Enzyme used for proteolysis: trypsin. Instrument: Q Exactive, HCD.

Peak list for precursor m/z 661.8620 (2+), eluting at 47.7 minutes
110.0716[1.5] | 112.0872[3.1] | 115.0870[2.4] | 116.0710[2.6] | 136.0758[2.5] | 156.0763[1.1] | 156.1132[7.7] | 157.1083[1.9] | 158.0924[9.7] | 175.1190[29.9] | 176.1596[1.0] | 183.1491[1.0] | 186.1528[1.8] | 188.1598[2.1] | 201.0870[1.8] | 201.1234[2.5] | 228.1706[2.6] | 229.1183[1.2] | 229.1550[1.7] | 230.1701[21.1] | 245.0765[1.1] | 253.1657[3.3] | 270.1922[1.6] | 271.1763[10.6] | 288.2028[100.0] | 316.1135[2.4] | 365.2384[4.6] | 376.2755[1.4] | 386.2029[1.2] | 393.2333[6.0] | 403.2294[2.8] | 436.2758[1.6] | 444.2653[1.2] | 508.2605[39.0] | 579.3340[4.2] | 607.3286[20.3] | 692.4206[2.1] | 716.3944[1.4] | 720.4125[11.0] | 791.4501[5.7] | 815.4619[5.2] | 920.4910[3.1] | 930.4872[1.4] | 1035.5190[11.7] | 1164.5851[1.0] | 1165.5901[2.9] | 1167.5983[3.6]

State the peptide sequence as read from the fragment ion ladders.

The precursor at m/z 661.8620, charge 2+, has a neutral mass of 1321.709 Da.

y series read C-terminus first; origin at water plus a proton (19.018):
y1 175.1190: +156.1012 = R
y2 288.2028: +113.0838 = L/I
y3 403.2294: +115.0266 = D
y? 716.3944: +313.1650 = a gap, left open
y? 815.4619: +99.0675 = V
y? 930.4872: +115.0253 = D
Last y -> MH+ (whole peptide): 392.23 = Y with the terminal +229.16

b-ion series, N-terminus onward, starting at 1.007 (a proton):
b1 393.2333: +392.2260 = Y with the terminal +229.16
b2 508.2605: +115.0272 = D
b3 607.3286: +99.0681 = V
b4 720.4125: +113.0839 = L/I
b5 791.4501: +71.0376 = A
b6 920.4910: +129.0409 = E
b7 1035.5190: +115.0280 = D
Step from the last b ion to MH+ less water: 269.19 = possibly L/I + R

We match the spectrum to [TMT6plex]-YDVIAEDLR, calculated mass 1321.708 Da. Note that the steps do not separate L from I.

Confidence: 99%
What each peak is:
y1 175.1190
y2 288.2028
y3 403.2294
y6 716.3944
y7 815.4619
y8 930.4872
b1 393.2333
b2 508.2605
b3 607.3286
b4 720.4125
b5 791.4501
b6 920.4910
b7 1035.5190
y1-18 157.1083
y1-17 158.0924
y2-18 270.1922
y2-17 271.1763
y3-17 386.2029
a1 365.2384
a3 579.3340
a4 692.4206
int(AE) 201.0870
int(DL-28) 201.1234
int(DL) 229.1183
int(ED) 245.0765
int(AED) 316.1135
imm. R-17 112.0872
imm. Y 136.0758
intact tag 230.1701